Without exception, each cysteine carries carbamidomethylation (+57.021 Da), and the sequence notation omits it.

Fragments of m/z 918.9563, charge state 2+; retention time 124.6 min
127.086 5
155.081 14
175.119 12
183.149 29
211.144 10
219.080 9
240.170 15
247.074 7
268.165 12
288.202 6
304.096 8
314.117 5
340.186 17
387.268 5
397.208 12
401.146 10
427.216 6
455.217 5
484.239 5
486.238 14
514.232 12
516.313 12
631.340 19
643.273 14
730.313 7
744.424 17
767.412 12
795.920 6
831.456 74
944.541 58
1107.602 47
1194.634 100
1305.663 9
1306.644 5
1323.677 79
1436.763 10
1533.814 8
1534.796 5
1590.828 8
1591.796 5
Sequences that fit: {"DMGPIESYLSIDEVIR": 0.99}
Chemical formula: C80H129N19O28S
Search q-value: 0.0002
Explained peaks:
175.119,y(1)
288.202,y(2)
387.268,y(3)
516.313,y(4)
631.340,y(5)
744.424,y(6)
831.456,y(7)
944.541,y(8)
1107.602,y(9)
1194.634,y(10)
1323.677,y(11)
1436.763,y(12)
1533.814,y(13)
767.412,y(13)(2+)
1590.828,y(14)
795.920,y(14)(2+)
247.074,b(2)
304.096,b(3)
401.146,b(4)
514.232,b(5)
643.273,b(6)
730.313,b(7)
1305.663,y(11)-18
1306.644,y(11)-17
219.080,a(2)
486.238,a(5)
127.086,internal GP-28
155.081,internal GP
183.149,internal PI-28
211.144,internal PI
268.165,internal GPI
340.186,internal PIE
397.208,internal GPIE
427.216,internal PIES

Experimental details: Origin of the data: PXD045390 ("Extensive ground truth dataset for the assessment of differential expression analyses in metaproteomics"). A ground-truth metaproteomics dataset built to benchmark statistical methods for differential protein abundance. Six microbes were grown in biological quadruplicate under one or two conditions (temperature, light, medium, or closely related strains) and their peptides were mixed at defined ratios into three background matrices (mouse feces, sterile corn root, gnotobiotic mouse feces), giving 13 mixes of different complexity in quadruplicate; pure cultures were also measured. Protein digestion was performed with trypsin. Fragmentation was carried out by HCD, with Orbitrap Exploris 480 as the instrument.